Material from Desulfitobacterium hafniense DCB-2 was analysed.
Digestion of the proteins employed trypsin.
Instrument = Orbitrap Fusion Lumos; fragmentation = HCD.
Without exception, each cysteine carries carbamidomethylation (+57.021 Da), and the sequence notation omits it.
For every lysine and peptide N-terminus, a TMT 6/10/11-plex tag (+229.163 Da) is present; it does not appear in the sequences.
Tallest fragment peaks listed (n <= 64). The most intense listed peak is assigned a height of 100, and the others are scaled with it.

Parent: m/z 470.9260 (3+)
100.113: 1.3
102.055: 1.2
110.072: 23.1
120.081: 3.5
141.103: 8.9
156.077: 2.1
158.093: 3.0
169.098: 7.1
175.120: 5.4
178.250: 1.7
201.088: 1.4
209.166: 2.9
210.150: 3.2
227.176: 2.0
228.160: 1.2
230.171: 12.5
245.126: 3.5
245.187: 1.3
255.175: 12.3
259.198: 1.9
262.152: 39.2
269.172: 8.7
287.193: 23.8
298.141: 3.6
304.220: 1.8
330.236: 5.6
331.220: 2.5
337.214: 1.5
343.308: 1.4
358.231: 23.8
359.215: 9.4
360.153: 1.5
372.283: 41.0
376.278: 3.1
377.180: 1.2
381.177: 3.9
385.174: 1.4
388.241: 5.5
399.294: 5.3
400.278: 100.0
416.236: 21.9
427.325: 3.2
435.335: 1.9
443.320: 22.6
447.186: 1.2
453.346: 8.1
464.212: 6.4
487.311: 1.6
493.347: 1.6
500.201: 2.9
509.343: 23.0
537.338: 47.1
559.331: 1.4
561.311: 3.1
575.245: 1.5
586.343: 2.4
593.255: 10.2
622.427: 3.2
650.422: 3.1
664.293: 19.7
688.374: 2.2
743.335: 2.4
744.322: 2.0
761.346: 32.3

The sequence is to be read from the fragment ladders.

Precursor: m/z 470.9260; charge: 3+; neutral mass: 1409.756 Da.

y-ion series, C-terminus onward, starting at 19.018 (water plus a proton):
y1 175.120: +156.102 = R
y2 262.152: +87.032 = S
y3 377.180: +115.028 = D
y4 464.212: +87.032 = S
y5 593.255: +129.043 = E
y6 664.293: +71.038 = A
y7 761.346: +97.053 = P
Remaining mass between the last y ion and MH+: 649.42 = a gap of unknown composition

The b series is read from the N-terminus and starts from a proton (1.007):
b1 287.193: +286.186 = G with the terminal +229.16
b2 400.278: +113.085 = L/I
b3 537.338: +137.060 = H
b4 650.422: +113.084 = L/I

GLHIPAESDSR, calculated mass 1409.747 Da, is the peptide that was matched. These steps cannot tell L from I.

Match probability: 0.99
Labelled peaks: 175.120 is y1 +R | 262.152 is y2 +S | 377.180 is y3 +D | 464.212 is y4 +S | 593.255 is y5 +E | 664.293 is y6 +A | 761.346 is y7 +P | 381.177 is y7++ | 287.193 is b1 +G | 400.278 is b2 +L | 537.338 is b3 +H | 269.172 is b3++ | 650.422 is b4 +I | 158.093 is y1-NH3 | 245.126 is y2-NH3 | 360.153 is y3-NH3 | 447.186 is y4-NH3 | 575.245 is y5-H2O | 743.335 is y7-H2O | 744.322 is y7-NH3 | 259.198 is a1 | 372.283 is a2 | 509.343 is a3 | 622.427 is a4 | 141.103 is internal PA-CO | 169.098 is internal PA | 201.088 is internal AE | 298.141 is internal PAE | 385.174 is internal PAES | 500.201 is internal PAESD | 102.055 is Imm-E | 110.072 is Imm-H | 230.171 is whole tag